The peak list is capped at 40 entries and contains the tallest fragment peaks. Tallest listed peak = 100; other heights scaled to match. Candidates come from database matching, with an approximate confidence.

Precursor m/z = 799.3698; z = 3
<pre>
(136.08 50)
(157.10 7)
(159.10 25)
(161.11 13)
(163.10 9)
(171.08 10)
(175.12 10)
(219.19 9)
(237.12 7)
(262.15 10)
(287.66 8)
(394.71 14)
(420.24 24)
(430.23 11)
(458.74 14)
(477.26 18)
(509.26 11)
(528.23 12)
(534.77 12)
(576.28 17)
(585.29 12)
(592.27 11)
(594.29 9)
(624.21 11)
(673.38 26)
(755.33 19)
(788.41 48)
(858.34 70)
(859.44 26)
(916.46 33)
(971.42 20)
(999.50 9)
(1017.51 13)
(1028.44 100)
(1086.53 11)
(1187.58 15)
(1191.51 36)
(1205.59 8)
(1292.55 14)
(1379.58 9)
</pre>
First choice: [iTRAQ8plex]-DGPVDAGTSTYGICYNSESR
Est. probability: 0.99
Elemental formula: C93[13C]7H154N27[15N]O38S
Monoisotopic mass: 2395.0905 Da
Cleavages seen: 16 of 19
Source protein: Iron starvation induced protein (ISIP2B, B7G9B1)
Location: 157-176
Measured neutral mass: 2395.088 Da
Order not fixed by the main ion series: P3-V4, N16-E18
Marked peaks: 136.08 is Y immonium | 175.12 is y_1 | 262.15 is y_2 | 420.24 is b_1 | 477.26 is b_2 | 592.27 is y_5 | 673.38 is b_4 | 755.33 is y_6 | 788.41 is b_5 | 858.34 is y_7 | 859.44 is b_6 | 916.46 is b_7 | 971.42 is y_8 | 999.50 is b_8-H2O | 1017.51 is b_8 | 1028.44 is y_9 | 1086.53 is b_9-H2O | 1187.58 is b_10-H2O | 1191.51 is y_10 | 1205.59 is b_10 | 1292.55 is y_11 | 1379.58 is y_12

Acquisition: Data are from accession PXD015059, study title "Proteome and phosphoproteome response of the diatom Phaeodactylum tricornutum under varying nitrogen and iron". The sample was taken from Phaeodactylum tricornutum. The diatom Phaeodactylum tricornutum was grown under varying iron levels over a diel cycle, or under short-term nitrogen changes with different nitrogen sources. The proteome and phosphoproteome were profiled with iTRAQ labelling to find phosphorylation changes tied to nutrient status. The sample: material: cells. Proteins were digested with trypsin. Instrument of acquisition: LTQ Orbitrap Velos.